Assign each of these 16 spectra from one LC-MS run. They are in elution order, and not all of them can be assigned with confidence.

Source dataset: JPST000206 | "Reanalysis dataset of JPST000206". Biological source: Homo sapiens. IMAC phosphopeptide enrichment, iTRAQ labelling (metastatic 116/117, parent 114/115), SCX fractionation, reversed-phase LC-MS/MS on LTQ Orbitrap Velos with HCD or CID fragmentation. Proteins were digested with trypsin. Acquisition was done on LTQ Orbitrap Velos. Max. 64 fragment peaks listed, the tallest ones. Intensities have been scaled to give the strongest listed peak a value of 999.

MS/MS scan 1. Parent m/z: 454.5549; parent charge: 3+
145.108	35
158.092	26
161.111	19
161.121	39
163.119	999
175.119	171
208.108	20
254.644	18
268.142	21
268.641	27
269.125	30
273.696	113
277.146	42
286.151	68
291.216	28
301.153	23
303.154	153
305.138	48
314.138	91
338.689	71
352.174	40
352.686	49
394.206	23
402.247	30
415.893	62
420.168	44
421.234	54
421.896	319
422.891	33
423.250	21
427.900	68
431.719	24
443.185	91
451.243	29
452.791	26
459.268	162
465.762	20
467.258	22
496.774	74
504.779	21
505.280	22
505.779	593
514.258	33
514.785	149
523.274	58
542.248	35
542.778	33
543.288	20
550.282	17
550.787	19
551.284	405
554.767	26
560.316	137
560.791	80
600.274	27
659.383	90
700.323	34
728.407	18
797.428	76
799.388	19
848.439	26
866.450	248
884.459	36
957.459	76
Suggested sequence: no reliable match

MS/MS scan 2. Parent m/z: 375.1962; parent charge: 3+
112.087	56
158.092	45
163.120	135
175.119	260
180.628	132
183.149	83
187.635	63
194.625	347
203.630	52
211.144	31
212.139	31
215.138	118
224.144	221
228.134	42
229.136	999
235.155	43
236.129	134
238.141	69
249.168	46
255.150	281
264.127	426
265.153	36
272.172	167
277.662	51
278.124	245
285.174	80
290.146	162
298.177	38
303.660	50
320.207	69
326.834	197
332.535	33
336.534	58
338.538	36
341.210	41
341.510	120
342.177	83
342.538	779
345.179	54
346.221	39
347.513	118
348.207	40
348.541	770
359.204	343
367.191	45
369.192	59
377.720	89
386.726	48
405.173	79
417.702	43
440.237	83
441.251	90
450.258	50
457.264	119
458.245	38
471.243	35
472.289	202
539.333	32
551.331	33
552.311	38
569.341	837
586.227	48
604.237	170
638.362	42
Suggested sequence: [+144.1021]-SRS[+79.9663]PLSPR
Match probability: 95%
Monoisotopic mass: 1122.5669 Da | Backbone bonds with an ion: 6 of 7 | Residues the ladder does not order: S1-R2
Peak labels: {"112.087": "R-NH3 immonium", "158.092": "y1-NH3", "175.119": "y1", "183.149": "internal PL-CO", "194.625": "b2(2+)", "211.144": "internal PL", "228.134": "y4-NH3(2+)", "229.136": "b3-H3PO4(2+)", "272.172": "y2", "277.662": "b4-H3PO4(2+)", "278.124": "b3(2+)", "285.174": "y5(2+)", "298.177": "internal PLS", "342.177": "y3-NH3", "342.538": "precursor-H3PO4(3+)", "359.204": "y3", "369.192": "precursor-H2O(3+)", "377.720": "b6-H3PO4(2+)", "417.702": "b6-H2O(2+)", "457.264": "b3-H3PO4", "472.289": "y4", "551.331": "y5-H2O", "552.311": "y5-NH3", "569.341": "y5", "638.362": "y6-H3PO4"}

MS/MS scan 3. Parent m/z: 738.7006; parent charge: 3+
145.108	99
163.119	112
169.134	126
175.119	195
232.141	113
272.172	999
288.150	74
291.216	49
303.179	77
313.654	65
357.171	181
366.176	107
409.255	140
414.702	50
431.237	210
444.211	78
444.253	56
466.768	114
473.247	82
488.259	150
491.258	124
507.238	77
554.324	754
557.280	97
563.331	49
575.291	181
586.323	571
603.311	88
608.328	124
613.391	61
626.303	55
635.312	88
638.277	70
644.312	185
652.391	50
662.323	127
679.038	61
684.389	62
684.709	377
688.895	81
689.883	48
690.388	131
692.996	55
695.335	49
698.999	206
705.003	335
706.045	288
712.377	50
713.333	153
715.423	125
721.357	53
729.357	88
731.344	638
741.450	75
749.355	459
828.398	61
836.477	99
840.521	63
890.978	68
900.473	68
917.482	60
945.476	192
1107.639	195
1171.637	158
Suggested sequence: [+144.1021]-SAQGSSSPVPSM[+15.9949]VQK[+144.1021]S[+79.9663]PR
Match probability: 99%
Monoisotopic mass: 2213.0755 Da | Backbone bonds with an ion: 10 of 17 | Residues the ladder does not order: P8-V9, P10-S16
Peak labels: {"145.108": "intact tag", "175.119": "y1", "232.141": "b1", "272.172": "y2", "303.179": "b2", "431.237": "b3", "488.259": "b4", "557.280": "b5-H2O", "575.291": "b5", "586.323": "y9-H3PO4(2+)", "603.311": "y9-CH4SO(2+)", "613.391": "y4-H3PO4", "626.303": "y9-H2O(2+)", "635.312": "y9(2+)", "644.312": "b6-H2O", "662.323": "b6", "684.389": "y11-H3PO4(2+)", "706.045": "precursor-H3PO4(3+)", "721.357": "a7", "731.344": "b7-H2O", "741.450": "y5-H3PO4", "749.355": "b7", "828.398": "b8-H2O", "840.521": "y6-H3PO4", "917.482": "a9", "945.476": "b9", "1171.637": "y9-H3PO4"}

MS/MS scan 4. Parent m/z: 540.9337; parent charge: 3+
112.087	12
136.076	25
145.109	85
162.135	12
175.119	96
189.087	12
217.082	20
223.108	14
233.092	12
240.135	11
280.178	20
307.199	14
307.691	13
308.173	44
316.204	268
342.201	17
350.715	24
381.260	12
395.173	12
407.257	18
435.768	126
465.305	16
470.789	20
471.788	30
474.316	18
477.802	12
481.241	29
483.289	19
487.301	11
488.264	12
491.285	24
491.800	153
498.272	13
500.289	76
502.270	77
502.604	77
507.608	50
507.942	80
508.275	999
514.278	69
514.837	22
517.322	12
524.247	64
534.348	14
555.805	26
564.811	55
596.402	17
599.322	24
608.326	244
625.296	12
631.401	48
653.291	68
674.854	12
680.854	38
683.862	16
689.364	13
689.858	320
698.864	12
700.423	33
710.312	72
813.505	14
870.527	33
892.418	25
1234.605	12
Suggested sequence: not identified

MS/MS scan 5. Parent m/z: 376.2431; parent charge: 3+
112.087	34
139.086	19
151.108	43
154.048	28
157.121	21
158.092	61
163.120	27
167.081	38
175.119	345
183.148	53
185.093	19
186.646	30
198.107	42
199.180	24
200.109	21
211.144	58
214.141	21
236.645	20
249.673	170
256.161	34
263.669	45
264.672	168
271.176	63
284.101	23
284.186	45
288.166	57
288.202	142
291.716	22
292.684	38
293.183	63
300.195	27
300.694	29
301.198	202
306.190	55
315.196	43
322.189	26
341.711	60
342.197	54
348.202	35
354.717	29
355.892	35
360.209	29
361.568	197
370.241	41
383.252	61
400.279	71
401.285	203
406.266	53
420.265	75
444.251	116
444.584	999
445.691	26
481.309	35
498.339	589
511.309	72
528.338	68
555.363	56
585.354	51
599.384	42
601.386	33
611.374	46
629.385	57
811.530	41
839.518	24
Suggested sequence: [+144.1021]-RVQTPLLR
Match probability: 90%
Monoisotopic mass: 1125.7104 Da | Backbone bonds with an ion: 7 of 7 | Residues the ladder does not order: none
Peak labels: {"112.087": "R-NH3 immonium", "151.108": "b1(2+)", "158.092": "y1-NH3", "175.119": "y1", "183.148": "internal PL-CO", "211.144": "internal PL", "249.673": "y4(2+)", "256.161": "b3-NH3(2+)", "264.672": "b3(2+)", "271.176": "y2-NH3", "288.202": "y2", "300.195": "y5(2+)", "306.190": "b4-H2O(2+)", "315.196": "b4(2+)", "354.717": "b5-H2O(2+)", "370.241": "precursor-H2O(3+)", "383.252": "b2-NH3", "400.279": "b2", "401.285": "y3", "420.265": "b6(2+)", "481.309": "y4-NH3", "498.339": "y4", "511.309": "b3-NH3", "528.338": "b3", "599.384": "y5", "601.386": "a4", "611.374": "b4-H2O", "629.385": "b4", "811.530": "a6", "839.518": "b6"}

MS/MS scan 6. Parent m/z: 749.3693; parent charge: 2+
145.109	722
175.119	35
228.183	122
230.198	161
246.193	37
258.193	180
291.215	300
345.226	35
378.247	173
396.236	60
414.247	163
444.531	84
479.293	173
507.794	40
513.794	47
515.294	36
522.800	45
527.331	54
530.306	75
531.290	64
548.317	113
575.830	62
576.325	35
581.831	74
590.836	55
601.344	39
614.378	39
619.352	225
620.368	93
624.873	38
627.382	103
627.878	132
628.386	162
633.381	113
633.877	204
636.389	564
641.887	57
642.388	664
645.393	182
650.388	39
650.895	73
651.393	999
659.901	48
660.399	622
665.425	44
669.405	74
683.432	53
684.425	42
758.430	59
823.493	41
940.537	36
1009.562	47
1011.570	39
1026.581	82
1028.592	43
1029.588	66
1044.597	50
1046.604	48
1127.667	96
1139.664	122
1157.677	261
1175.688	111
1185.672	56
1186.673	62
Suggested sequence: none found

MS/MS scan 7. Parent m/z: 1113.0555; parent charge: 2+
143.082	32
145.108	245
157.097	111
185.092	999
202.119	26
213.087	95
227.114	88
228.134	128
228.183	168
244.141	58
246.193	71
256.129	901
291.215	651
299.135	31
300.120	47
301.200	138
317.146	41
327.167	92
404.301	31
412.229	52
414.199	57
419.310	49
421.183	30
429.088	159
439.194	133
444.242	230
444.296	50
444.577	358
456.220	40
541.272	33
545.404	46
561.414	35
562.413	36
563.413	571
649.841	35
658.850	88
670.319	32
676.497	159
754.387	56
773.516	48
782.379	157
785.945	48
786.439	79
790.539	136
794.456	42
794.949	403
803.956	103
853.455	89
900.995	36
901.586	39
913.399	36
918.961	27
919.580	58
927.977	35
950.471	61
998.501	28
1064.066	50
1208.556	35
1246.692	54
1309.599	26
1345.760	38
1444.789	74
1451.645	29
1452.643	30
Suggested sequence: [+42.0106]-AAAAPDSRVS[+79.9663]EEENLK[+144.1021]K[+144.1021]
Match probability: 98%
Monoisotopic mass: 2224.0980 Da | Backbone bonds with an ion: 9 of 16 | Residues the ladder does not order: A1-A2, P5-R8, V9-E12
Peak labels: {"143.082": "internal AA", "145.108": "intact tag", "157.097": "a2", "185.092": "b2", "213.087": "internal PD", "228.134": "a3", "244.141": "internal SR", "256.129": "b3", "291.215": "y1", "300.120": "internal PDS", "327.167": "b4", "456.220": "internal PDSR", "545.404": "y2-H2O", "563.413": "y2", "676.497": "y3", "754.387": "a8", "773.516": "y4-NH3", "782.379": "b8", "790.539": "y4", "794.949": "y11-H3PO4(2+)", "900.995": "y13-H3PO4(2+)", "918.961": "b16-H3PO4(2+)", "919.580": "y5", "950.471": "b10-H3PO4", "1064.066": "precursor-H3PO4(2+)", "1208.556": "b12-H3PO4", "1246.692": "y8-H3PO4", "1345.760": "y9-H3PO4", "1451.645": "b14-H3PO4", "1452.643": "b14-H3PO4 13C"}

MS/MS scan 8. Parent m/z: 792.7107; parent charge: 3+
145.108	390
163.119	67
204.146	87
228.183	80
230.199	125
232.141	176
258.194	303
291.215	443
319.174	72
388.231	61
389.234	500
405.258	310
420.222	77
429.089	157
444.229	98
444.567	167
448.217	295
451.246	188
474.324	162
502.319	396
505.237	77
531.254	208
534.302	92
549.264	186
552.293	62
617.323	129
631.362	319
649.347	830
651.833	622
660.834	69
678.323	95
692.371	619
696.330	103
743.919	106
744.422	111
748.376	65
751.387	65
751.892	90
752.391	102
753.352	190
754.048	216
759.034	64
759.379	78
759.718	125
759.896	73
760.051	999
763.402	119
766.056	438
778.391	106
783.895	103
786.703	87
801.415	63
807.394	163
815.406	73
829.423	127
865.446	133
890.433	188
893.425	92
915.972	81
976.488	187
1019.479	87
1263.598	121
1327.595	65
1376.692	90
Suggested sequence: [+144.1021]-SSETFGPAGVRS[+79.9663]PTEPTC[+57.0215]K[+144.1021]
Match probability: 98%
Monoisotopic mass: 2375.1072 Da | Backbone bonds with an ion: 13 of 18 | Residues the ladder does not order: P7-R11, P13-T14
Peak labels: {"145.108": "intact tag", "204.146": "a1", "232.141": "b1", "291.215": "y1", "319.174": "b2", "420.222": "a3", "448.217": "b3", "451.246": "y2", "531.254": "b4-H2O", "549.264": "b4", "552.293": "y3", "617.323": "b11(2+)", "649.347": "y4", "651.833": "b12-H3PO4(2+)", "678.323": "b5-H2O", "696.330": "b5", "753.352": "b6", "760.051": "precursor-H3PO4(3+)", "763.402": "y13-H3PO4(2+)", "778.391": "y5", "786.703": "precursor-H2O(3+)", "815.406": "b15-H3PO4(2+)", "865.446": "y15-H3PO4(2+)", "915.972": "y16-H3PO4(2+)", "976.488": "y7"}

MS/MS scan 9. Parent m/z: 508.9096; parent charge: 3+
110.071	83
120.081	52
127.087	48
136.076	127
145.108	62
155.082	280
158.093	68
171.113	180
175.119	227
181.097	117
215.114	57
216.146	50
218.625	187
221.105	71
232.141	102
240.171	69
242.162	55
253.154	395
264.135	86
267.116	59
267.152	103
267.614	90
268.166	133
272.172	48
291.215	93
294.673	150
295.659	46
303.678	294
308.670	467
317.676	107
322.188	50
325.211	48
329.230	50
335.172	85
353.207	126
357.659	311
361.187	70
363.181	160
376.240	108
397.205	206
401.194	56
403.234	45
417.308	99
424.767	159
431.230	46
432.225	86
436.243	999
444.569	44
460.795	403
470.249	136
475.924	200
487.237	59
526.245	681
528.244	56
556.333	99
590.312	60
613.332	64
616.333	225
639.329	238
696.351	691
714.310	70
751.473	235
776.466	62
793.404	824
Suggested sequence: none found

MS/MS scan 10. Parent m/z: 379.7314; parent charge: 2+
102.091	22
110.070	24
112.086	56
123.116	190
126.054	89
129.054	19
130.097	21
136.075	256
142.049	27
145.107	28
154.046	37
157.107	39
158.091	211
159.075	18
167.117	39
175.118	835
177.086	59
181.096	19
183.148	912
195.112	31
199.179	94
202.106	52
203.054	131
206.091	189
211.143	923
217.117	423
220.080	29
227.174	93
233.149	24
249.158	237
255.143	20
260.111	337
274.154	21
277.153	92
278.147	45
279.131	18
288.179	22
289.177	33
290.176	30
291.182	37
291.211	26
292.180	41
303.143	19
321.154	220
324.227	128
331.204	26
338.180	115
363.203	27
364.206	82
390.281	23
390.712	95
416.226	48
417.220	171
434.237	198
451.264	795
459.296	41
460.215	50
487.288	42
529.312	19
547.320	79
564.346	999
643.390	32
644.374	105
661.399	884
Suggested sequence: no reliable match

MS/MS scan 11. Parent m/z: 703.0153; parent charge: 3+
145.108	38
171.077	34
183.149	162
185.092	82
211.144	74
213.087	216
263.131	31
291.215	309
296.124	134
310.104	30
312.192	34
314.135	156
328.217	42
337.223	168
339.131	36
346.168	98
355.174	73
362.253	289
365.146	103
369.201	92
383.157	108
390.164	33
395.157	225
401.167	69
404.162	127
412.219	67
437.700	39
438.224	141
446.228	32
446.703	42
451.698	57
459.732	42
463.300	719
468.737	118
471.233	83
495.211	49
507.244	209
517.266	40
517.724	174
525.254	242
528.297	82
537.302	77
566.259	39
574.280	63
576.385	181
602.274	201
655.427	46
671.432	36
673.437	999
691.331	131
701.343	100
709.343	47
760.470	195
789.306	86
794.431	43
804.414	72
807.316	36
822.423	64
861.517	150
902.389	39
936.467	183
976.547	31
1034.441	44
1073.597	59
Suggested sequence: [+144.1021]-SHSS[+79.9663]PSLNPDTSPITAK[+144.1021]
Match probability: 50%
Could also be: [+144.1021]-SHS[+79.9663]SPSLNPDTSPITAK[+144.1021] (50%)
Too few site-determining ions to place the modification firmly.
Peak labels (best match): {"145.108": "intact tag", "183.149": "internal PI-CO", "185.092": "internal PS", "211.144": "internal PI", "213.087": "internal PD", "263.131": "b4-H3PO4(2+)", "291.215": "y1", "296.124": "internal PDT-H2O", "312.192": "internal PIT", "314.135": "internal PDT", "328.217": "y5-H2O(2+)", "337.223": "y5(2+)", "355.174": "b6-H3PO4(2+)", "362.253": "y2", "369.201": "b2", "395.157": "b6-H2O(2+)", "401.167": "internal PDTS", "404.162": "b6(2+)", "412.219": "internal PSLN", "438.224": "b3-H2O", "451.698": "b7-H2O(2+)", "463.300": "y3", "468.737": "b8-H3PO4(2+)", "517.266": "b9-H3PO4(2+)", "517.724": "b8(2+)", "525.254": "b4-H3PO4", "528.297": "y9-H2O(2+)", "537.302": "y9(2+)", "576.385": "y4", "655.427": "y5-H2O", "673.437": "y5", "709.343": "b6-H3PO4", "760.470": "y6", "789.306": "b6-H2O", "807.316": "b6", "822.423": "b7-H3PO4", "861.517": "y7", "902.389": "b7-H2O", "936.467": "b8-H3PO4", "976.547": "y8", "1034.441": "b8", "1073.597": "y9"}

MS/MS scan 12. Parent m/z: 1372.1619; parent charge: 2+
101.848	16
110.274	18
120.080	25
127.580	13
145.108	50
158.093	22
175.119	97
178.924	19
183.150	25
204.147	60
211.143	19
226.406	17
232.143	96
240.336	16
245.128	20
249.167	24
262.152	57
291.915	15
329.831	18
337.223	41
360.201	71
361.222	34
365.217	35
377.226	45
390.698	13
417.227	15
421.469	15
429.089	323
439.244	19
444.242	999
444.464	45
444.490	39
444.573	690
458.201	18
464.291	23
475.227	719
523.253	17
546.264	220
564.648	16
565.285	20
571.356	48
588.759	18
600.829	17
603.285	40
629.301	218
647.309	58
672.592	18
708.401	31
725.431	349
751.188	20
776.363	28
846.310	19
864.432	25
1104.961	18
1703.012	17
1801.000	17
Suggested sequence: [+144.1021]-SQDATFSPGSEQAEK[+144.1021]S[+79.9663]PGPIVSR
Match probability: 50%
Could also be: [+144.1021]-SQDATFS[+79.9663]PGSEQAEK[+144.1021]SPGPIVSR (25%); [+144.1021]-SQDATFSPGS[+79.9663]EQAEK[+144.1021]SPGPIVSR (10%)
Too few site-determining ions to place the modification firmly.
Peak labels (best match): {"120.080": "F immonium", "145.108": "intact tag", "158.093": "y1-NH3", "175.119": "y1", "183.150": "internal PI-CO", "204.147": "a1", "211.143": "internal PI", "232.143": "b1", "245.128": "y2-NH3", "262.152": "y2", "360.201": "b2", "361.222": "y3", "365.217": "internal PGPI", "458.201": "b3-NH3", "464.291": "internal PGPIV", "475.227": "b3", "546.264": "b4", "571.356": "y5", "629.301": "b5-H2O", "647.309": "b5", "708.401": "y7-NH3", "725.431": "y7", "776.363": "b6-H2O"}

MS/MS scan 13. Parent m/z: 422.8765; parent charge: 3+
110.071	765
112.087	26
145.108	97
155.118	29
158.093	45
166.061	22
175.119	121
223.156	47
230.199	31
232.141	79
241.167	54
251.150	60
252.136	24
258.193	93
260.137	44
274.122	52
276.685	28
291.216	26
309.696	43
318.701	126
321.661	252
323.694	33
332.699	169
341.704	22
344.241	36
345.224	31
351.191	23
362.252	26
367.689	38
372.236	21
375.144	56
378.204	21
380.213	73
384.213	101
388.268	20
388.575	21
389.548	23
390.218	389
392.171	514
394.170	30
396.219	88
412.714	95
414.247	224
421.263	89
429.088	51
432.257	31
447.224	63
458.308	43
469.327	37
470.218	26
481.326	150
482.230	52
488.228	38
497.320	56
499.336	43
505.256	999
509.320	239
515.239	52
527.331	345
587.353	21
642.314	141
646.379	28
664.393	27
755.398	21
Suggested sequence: [+144.1021]-ISS[+79.9663]IHLC[+57.0215]GR
Match probability: 98%
Monoisotopic mass: 1265.6073 Da | Backbone bonds with an ion: 8 of 8 | Residues the ladder does not order: none
Peak labels: {"110.071": "H immonium", "112.087": "R-NH3 immonium", "145.108": "intact tag", "158.093": "y1-NH3", "175.119": "y1", "223.156": "internal IH-CO", "230.199": "a1", "232.141": "y2", "251.150": "internal IH", "258.193": "b1", "274.122": "internal LC[+57.0215]", "321.661": "y5(2+)", "332.699": "b5-H3PO4(2+)", "345.224": "b2", "375.144": "y3-NH3", "378.204": "y6(2+)", "390.218": "precursor-H3PO4(3+)", "392.171": "y3", "412.714": "y7-H3PO4(2+)", "414.247": "b3-H3PO4", "488.228": "y4-NH3", "505.256": "y4", "527.331": "b4-H3PO4", "642.314": "y5", "664.393": "b5-H3PO4", "755.398": "y6"}

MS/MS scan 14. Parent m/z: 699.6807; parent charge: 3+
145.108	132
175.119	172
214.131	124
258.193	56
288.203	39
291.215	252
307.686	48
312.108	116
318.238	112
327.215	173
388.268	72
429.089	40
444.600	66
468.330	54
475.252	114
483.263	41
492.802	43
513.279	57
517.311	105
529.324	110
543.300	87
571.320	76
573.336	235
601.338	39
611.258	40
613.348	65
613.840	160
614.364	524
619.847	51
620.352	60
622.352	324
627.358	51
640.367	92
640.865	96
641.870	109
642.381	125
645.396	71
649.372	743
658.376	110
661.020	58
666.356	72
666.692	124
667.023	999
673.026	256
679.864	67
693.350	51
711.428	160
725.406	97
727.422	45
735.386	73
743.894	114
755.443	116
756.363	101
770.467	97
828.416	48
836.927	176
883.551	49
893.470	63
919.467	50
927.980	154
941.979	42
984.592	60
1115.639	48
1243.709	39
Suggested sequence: [+144.1021]-S[+79.9663]LGEQDQMTLRPPEK[+144.1021]
Match probability: 99%
Monoisotopic mass: 2096.0217 Da | Backbone bonds with an ion: 12 of 14 | Residues the ladder does not order: G3-E4, P13-E14
Peak labels: {"145.108": "intact tag", "291.215": "y1", "307.686": "y4(2+)", "312.108": "b1", "327.215": "b2-H3PO4", "492.802": "y7(2+)", "513.279": "b4-H3PO4", "517.311": "y3", "611.258": "b4", "613.348": "y9-H2O(2+)", "613.840": "y9-NH3(2+)", "614.364": "y4", "622.352": "y9(2+)", "667.023": "precursor-H3PO4(3+)", "679.864": "y10(2+)", "693.350": "b11-H3PO4(2+)", "735.386": "y11-NH3(2+)", "743.894": "y11(2+)", "756.363": "b6-H3PO4", "770.467": "y5", "828.416": "y13-NH3(2+)", "836.927": "y13(2+)", "883.551": "y6", "893.470": "y14(2+)", "984.592": "y7", "1115.639": "y8"}

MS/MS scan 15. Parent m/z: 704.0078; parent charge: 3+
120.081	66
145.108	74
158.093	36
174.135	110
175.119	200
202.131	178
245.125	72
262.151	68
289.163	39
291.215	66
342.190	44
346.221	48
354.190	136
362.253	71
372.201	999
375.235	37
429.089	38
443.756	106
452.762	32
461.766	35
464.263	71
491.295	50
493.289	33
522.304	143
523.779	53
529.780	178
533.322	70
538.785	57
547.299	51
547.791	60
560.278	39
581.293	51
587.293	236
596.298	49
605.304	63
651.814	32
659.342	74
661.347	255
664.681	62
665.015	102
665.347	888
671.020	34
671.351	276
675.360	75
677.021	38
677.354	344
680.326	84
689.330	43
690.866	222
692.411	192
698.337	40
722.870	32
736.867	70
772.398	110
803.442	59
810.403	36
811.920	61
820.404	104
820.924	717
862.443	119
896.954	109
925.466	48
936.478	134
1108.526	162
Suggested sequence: [+144.1021]-GST[+79.9663]PYK[+144.1021]GDDEGIFISR
Match probability: 98%
Monoisotopic mass: 2109.0023 Da | Backbone bonds with an ion: 12 of 15 | Residues the ladder does not order: G7-D8, D9-E10, G11-I12
Peak labels: {"120.081": "F immonium", "145.108": "intact tag", "158.093": "y1-NH3", "174.135": "a1", "175.119": "y1", "202.131": "b1", "245.125": "y2-NH3", "262.151": "y2", "289.163": "b2", "372.201": "b3-H3PO4", "375.235": "y3", "452.762": "b6-H3PO4(2+)", "493.289": "internal YK[+144.1021]G", "522.304": "y4", "533.322": "internal PYK[+144.1021]", "538.785": "b8-H3PO4(2+)", "560.278": "internal K[+144.1021]GDD", "596.298": "b9-H3PO4(2+)", "671.351": "precursor-H3PO4(3+)", "689.330": "b11-H3PO4(2+)", "690.866": "y11(2+)", "692.411": "y6", "698.337": "precursor-NH3(3+)", "772.398": "y12(2+)", "803.442": "y7-H2O", "811.920": "y13-H2O(2+)", "820.404": "internal PYK[+144.1021]GDD", "820.924": "y13(2+)", "862.443": "y14-H3PO4(2+)", "936.478": "y8", "1108.526": "y10"}

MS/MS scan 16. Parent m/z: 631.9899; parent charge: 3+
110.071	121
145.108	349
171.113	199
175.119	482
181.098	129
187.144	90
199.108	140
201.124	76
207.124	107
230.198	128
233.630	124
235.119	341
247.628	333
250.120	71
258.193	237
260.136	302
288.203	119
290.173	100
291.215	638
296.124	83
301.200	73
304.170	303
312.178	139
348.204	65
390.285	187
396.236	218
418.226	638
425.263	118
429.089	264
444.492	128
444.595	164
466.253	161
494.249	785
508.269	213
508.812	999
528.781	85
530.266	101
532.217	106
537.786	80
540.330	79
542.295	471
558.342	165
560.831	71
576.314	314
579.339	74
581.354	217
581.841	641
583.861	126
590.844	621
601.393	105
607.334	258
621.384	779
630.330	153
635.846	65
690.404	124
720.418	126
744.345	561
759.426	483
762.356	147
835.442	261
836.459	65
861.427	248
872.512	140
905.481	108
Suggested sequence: [+144.1021]-DPHLLDPTVEY[+79.9663]VK[+144.1021]
Match probability: 85%
Monoisotopic mass: 1892.9529 Da | Backbone bonds with an ion: 9 of 12 | Residues the ladder does not order: P2-H3, P7-T8, E10-Y11
Peak labels: {"110.071": "H immonium", "145.108": "intact tag", "247.628": "b3(2+)", "260.136": "b1", "291.215": "y1", "304.170": "b4(2+)", "348.204": "internal PHL", "390.285": "y2", "418.226": "b6(2+)", "466.253": "a3", "494.249": "b3", "508.269": "b8-H2O(2+)", "530.266": "y7(2+)", "576.314": "internal PHLLD", "579.339": "a4", "607.334": "b4", "720.418": "b5", "744.345": "y4-H2O", "762.356": "y4", "835.442": "b6", "836.459": "b6 13C", "861.427": "y5"}